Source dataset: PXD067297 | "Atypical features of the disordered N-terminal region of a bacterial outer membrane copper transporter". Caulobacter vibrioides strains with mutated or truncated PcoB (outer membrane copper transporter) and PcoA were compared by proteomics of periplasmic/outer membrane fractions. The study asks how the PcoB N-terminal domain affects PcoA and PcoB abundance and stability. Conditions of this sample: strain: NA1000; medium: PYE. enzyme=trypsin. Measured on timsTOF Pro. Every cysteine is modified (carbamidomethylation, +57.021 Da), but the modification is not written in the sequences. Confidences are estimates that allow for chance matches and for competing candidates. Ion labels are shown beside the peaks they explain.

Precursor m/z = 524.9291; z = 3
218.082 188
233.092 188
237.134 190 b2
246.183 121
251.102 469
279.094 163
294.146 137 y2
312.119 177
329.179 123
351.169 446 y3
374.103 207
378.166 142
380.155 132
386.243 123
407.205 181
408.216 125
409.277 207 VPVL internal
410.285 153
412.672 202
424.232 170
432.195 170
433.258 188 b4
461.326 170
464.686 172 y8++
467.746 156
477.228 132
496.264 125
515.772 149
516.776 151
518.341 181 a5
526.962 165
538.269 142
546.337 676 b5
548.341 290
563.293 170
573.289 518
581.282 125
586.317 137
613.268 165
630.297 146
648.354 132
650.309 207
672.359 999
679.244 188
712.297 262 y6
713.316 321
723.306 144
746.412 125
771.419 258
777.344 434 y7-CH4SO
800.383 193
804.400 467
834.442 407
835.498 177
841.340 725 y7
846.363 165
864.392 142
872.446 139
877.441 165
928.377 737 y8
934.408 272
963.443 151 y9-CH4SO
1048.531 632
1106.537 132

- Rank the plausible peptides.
  HVPVLVSEDM[Oxidation]VGM[Oxidation]K
Confidence: 99%

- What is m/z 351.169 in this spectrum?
  Identity of m/z 351.169: y3 - the last 3 residues (GMK), charge 1+.

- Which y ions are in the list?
  y2, y3, y6, y7 and y8.

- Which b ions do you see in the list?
  b2, b4 and b5.

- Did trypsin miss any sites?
  None present.